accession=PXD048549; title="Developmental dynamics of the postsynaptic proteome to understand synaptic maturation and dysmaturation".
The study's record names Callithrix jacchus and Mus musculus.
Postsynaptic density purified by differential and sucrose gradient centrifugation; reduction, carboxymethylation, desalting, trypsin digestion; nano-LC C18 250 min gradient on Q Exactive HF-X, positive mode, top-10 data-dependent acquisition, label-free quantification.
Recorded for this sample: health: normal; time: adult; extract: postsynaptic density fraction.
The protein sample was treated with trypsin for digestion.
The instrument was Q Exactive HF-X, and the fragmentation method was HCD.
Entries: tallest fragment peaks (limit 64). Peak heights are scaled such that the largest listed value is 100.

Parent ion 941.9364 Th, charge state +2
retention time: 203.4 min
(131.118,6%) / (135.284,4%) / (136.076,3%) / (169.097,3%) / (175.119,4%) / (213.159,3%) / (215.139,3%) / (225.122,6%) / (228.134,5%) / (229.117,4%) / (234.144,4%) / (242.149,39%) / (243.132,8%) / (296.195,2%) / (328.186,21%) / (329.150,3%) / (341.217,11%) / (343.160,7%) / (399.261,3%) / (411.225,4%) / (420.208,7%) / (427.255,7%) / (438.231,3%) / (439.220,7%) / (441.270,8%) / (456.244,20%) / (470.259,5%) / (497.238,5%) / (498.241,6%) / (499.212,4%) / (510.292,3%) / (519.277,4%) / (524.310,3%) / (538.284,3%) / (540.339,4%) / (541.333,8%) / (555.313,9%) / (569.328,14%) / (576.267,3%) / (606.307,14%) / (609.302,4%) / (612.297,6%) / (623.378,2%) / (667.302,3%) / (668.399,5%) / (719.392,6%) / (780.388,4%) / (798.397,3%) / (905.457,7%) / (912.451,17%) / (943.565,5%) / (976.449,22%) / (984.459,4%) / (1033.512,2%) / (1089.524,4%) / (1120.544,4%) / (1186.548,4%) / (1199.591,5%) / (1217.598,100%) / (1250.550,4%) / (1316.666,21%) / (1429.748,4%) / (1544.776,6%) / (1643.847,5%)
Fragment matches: 136.076 is imm Y | 175.119 is y1+ | 215.139 is a2+ | 225.122 is b2-H2O+ | 243.132 is b2+ | 470.259 is b4+ | 576.267 is y5+ | 912.451 is y9-CH4SO+ | 976.449 is y9+ | 1089.524 is y10+ | 1186.548 is y11-CH4SO+ | 1250.550 is y11+
Candidate peptides:
1. LELNYC(cm)IPM(ox)GVQTGDR, 90%
Modified residues: carboxymethylation on C6 and oxidation on M9 | Chemical formula: C79H127N21O28S2 | Cleavages seen: 7 of 15 | Observed mass: 1881.858 Da | Order not shown by the fragments: L1-E2, L3-N4, P8-V11, Q12-D15